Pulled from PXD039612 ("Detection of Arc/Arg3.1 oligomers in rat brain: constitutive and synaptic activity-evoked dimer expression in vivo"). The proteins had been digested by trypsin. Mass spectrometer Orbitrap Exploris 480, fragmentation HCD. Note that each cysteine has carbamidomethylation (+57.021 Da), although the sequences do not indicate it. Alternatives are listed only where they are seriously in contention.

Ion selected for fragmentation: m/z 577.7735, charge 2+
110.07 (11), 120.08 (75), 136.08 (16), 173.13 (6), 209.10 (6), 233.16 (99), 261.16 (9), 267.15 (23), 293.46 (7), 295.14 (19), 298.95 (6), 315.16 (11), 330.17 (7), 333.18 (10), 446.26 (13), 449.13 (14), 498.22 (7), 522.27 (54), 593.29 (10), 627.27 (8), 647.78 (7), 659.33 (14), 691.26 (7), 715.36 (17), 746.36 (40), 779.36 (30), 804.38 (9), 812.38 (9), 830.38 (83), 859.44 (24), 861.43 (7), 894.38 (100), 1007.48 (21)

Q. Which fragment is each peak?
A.
y3	333.18
y4	446.26
y5	593.29
y7	779.36
y8	894.38
y9	1007.48
b2	261.16
y3-H2O	315.16
y7-CH4SO	715.36
y8-CH4SO	830.38
a2	233.16
int. DGEM[Oxidation]	449.13
immonium F	120.08

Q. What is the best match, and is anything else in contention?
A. FIDGEM[Oxidation]LEGK
How sure: confident
Other possibilities: -

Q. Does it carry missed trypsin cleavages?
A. None.